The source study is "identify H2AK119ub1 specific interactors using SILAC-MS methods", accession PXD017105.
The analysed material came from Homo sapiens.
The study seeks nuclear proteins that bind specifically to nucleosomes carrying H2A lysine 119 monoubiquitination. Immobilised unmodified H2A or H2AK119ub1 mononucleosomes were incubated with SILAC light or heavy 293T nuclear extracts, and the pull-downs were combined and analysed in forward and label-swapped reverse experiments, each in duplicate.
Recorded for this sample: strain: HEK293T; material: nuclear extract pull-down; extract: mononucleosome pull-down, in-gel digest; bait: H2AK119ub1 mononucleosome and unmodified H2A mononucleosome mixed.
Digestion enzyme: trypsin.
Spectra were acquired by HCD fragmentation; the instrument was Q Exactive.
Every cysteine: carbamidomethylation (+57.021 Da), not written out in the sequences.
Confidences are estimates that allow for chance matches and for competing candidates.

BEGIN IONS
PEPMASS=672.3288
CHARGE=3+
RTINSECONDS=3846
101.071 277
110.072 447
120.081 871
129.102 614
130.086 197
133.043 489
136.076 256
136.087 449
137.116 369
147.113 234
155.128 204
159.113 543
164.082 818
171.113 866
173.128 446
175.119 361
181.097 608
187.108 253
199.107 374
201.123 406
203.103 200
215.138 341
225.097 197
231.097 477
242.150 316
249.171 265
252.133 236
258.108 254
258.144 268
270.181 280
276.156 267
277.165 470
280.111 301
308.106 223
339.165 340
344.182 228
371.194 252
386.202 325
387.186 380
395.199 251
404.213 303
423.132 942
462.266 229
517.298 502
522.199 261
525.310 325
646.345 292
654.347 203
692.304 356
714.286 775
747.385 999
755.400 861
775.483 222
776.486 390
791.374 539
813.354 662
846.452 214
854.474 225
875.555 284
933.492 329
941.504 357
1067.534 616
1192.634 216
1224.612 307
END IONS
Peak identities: y1 (147.113); y2 (276.156); y3 (404.213); y4 (517.298); y5 (646.345); y6 (747.385); y7 (846.452); y8 (933.492); b2 (171.113); b3 (270.181); b6 (714.286); b7 (813.354); y1-H2O (129.102); y1-NH3 (130.086); y2-H2O (258.144); y3-H2O (386.202); y3-NH3 (387.186); int. TEI (344.182); int. EIQ (371.194); immonium Q (101.071); immonium F (120.081); immonium C(cam) (133.043)
Shortlist: {"LGVCFDVPTASVTEIQEK plus a sodium ion in place of a proton (+21.982 Da), site not determined": "90%"}
Protein match: Nucleolar RNA helicase 2 (DDX21, Q9NR30); Residues: 679-696; Protein's organism: Homo sapiens; Observed mass: 2013.965 Da